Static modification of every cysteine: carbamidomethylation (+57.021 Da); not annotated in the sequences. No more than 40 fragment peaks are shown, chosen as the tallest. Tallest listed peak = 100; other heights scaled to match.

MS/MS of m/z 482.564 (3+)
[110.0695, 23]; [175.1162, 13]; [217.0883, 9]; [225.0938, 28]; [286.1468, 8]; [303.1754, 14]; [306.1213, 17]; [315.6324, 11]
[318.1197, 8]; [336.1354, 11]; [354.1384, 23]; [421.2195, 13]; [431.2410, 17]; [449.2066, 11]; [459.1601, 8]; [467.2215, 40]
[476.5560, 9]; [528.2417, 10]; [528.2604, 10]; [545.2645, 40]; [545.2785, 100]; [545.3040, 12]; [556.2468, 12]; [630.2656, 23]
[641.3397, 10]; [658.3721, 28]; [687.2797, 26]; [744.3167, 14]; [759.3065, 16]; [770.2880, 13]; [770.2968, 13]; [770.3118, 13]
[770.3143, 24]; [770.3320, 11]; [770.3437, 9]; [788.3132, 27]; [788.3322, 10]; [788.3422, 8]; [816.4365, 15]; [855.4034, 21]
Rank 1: HSEIM[Dioxidation]GTINQQR, 0.90
Modified residues: dioxidation on M5
Elemental formula: C57H96N20O22S
Theoretical neutral mass: 1444.6729 Da
Explained intensity: 63%
Bond coverage: 10 of 11
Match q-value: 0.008
Neutral mass: 1444.670 Da
Residues whose order the peaks leave open: H1-S2
Matched peaks:
175.1162,y1
303.1754,y2
431.2410,y3
545.2785,y4
658.3721,y5
816.4365,y7
225.0938,b2
354.1384,b3
467.2215,b4
630.2656,b5
315.6324,b5^2
687.2797,b6
788.3322,b7
286.1468,y2-17
528.2604,y4-17
641.3397,y5-17
336.1354,b3-18
449.2066,b4-18
770.3143,b7-18
476.5560,precursor-18^3
110.0695,immonium H

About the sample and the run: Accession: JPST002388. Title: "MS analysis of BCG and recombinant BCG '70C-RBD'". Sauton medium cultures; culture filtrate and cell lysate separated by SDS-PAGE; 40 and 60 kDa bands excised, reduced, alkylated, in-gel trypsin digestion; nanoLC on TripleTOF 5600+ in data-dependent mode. Conditions of this sample: organism: Mycobacterium bovis BCG; medium: Sauton medium; extract: SDS-PAGE gel band, in-gel trypsin digest. The digesting enzyme was trypsin. These spectra were measured on TripleTOF 5600.